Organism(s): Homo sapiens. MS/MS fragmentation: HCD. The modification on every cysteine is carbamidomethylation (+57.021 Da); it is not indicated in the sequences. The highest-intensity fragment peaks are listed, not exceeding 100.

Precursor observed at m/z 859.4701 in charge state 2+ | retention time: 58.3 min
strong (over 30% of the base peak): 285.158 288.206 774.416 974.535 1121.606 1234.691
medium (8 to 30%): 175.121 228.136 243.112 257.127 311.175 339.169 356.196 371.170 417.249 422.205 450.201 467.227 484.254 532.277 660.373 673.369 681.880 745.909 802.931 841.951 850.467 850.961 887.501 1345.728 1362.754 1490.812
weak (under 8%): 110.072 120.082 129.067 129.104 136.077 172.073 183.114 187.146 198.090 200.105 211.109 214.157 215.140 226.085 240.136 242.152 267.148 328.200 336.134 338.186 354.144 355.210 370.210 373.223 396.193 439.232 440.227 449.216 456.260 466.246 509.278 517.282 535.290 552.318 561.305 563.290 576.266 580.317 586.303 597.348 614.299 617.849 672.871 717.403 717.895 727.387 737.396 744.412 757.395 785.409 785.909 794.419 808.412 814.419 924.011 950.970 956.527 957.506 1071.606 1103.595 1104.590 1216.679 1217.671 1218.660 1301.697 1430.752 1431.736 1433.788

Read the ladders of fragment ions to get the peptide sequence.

The precursor ion at m/z 859.4701 carries charge 2+, so its neutral mass is 1716.926 Da.

y ions in order from the C-terminus, measured from water plus a proton (19.018):
y1 175.121: +156.103 = R
y2 288.206: +113.085 = L/I
y3 417.249: +129.043 = E
y4 532.277: +115.028 = D
y5 660.373: +128.096 = K
y6 774.416: +114.043 = N
y7 887.501: +113.085 = L/I
y8 974.535: +87.034 = S
y9 1121.606: +147.071 = F
y10 1234.691: +113.085 = L/I
y11 1362.754: +128.063 = Q
y12 1433.788: +71.034 = A
y13 1490.812: +57.024 = G
Gap between the last y ion and the whole peptide (MH+): 227.12 = possibly A + R, or L/I + N, or Q + V

The b ions, taken from the N-terminus, build up from a proton (1.007):
b2 228.136: +227.129 = possibly A + R, or L/I + N, or Q + V
b3 285.158: +57.022 = G
b4 356.196: +71.038 = A
b5 484.254: +128.058 = Q
b7 744.412: +260.158 = possibly F + L/I
b? 1301.697: +557.285 = residues not identified by this step
b? 1430.752: +129.055 = E
Subtracting water and the last b ion from MH+: 269.17 = possibly L/I + R

Reading, N- to C-terminus: [227.129 Da]GAQLFSLNKDELR (unresolved stretches are given as masses). L stands for leucine or isoleucine, which have the same mass.

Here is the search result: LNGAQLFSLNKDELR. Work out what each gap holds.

227.129 = LN (calculated 227.127)
Its calculated mass is 1716.916 Da, and the precursor gives 1716.926.

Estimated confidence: 99%
Peak annotations:
120.08  immonium F
129.07  int GA
172.07  int NG
175.12  y1+
200.11  int AQ
211.11  b2-NH3+
214.16  int QL-CO
228.14  b2+
242.15  int QL
243.11  int NGA
257.13  int GAQ
267.15  b3-H2O+
285.16  b3+
288.21  y2+
328.20  a4+
338.19  b4-H2O+
339.17  b4-NH3+
356.20  b4+
370.21  int GAQL
371.17  int NGAQ
417.25  y3+
456.26  a5+
466.25  b5-H2O+
467.23  b5-NH3+
484.25  b5+
532.28  y4+
561.31  y9++
580.32  b6-NH3+
617.85  y10++
660.37  y5+
672.87  y11-H2O++
673.37  y11-NH3++
681.88  y11++
717.40  y12++
727.39  b7-NH3+
737.40  y13-NH3++
744.41  b7+
745.91  y13++
757.40  y6-NH3+
774.42  y6+
794.42  y14-NH3++
802.93  y14++
814.42  b8-NH3+
850.47  parent-H2O++
850.96  parent-NH3++
887.50  y7+
956.53  y8-H2O+
957.51  y8-NH3+
974.54  y8+
1103.60  y9-H2O+
1104.59  y9-H2O+ isotope
1121.61  y9+
1216.68  y10-H2O+
1217.67  y10-NH3+
1234.69  y10+
1301.70  b12+
1345.73  y11-NH3+
1362.75  y11+
1430.75  b13+
1433.79  y12+
1490.81  y13+